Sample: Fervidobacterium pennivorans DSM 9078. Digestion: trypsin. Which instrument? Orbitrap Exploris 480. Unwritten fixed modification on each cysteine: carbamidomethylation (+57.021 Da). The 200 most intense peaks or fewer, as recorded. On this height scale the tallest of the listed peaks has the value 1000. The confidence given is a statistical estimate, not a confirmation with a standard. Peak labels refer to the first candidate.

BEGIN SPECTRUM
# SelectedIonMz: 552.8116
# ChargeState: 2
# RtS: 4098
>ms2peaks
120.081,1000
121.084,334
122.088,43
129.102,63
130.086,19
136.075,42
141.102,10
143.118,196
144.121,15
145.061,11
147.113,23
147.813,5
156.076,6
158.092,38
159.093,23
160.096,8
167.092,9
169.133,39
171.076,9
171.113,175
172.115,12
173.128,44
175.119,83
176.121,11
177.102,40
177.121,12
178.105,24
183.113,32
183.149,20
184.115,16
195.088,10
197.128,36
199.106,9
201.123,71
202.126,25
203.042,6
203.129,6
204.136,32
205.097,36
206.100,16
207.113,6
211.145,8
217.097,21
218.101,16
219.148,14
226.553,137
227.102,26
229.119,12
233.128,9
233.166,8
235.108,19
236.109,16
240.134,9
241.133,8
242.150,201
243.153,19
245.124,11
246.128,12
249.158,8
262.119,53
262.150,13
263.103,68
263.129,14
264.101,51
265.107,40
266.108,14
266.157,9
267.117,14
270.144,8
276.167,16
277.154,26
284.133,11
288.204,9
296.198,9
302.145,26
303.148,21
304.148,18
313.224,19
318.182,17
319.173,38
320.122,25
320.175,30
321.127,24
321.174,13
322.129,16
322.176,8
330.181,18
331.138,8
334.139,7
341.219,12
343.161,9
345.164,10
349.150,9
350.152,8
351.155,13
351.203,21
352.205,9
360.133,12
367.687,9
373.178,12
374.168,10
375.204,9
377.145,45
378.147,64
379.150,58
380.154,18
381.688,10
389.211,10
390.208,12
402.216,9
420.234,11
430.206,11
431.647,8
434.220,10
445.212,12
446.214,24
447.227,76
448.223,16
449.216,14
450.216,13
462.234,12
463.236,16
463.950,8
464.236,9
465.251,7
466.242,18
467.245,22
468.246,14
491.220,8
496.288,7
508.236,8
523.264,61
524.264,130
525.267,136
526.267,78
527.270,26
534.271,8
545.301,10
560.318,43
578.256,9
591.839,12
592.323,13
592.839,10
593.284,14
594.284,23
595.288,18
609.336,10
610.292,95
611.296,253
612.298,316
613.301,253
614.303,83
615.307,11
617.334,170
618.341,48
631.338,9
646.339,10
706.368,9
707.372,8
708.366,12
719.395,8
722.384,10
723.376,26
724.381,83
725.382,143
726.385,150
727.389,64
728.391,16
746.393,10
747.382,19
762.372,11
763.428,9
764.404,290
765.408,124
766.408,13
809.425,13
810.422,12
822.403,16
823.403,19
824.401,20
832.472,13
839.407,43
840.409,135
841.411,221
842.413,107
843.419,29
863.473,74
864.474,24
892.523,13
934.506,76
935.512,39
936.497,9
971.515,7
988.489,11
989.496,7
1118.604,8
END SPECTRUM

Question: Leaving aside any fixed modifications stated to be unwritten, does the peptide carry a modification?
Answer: No, none.

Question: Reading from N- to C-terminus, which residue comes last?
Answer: Arginine [R].

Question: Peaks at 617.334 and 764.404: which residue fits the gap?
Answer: Delta = 147.070; match: phenylalanine (F) (residue mass 147.068).

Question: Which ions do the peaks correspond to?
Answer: 175.119 = y1 +R, 276.167 = y2 +T, 390.208 = y3 +N, 447.227 = y4 +G, 560.318 = y5 +L, 617.334 = y6 +G, 764.404 = y7 +F, 863.473 = y8 +V, 934.506 = y9 +A, 171.113 = b2 +GI, 242.150 = b3 +A, 341.219 = b4 +V, 545.301 = b6 +FG, 158.092 = y1-17, 373.178 = y3-17, 430.206 = y4-17, 746.393 = y7-18, 747.382 = y7-17, 143.118 = a2, 313.224 = a4, 177.102 = internal-FG-28, 205.097 = internal-FG, 318.182 = internal-AVF, 375.204 = internal-AVFG, 120.081 = immonium F, 144.121 = a2 M+1, 172.115 = b2 M+1, 176.121 = y1 M+1, 243.153 = b3 M+1, 618.341 = y6 M+1, 765.408 = y7 M+1, 766.408 = y7 M+2, 864.474 = y8 M+1, 935.512 = y9 M+1

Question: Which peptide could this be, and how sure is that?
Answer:
1) GIAVFGLGNTR - 99%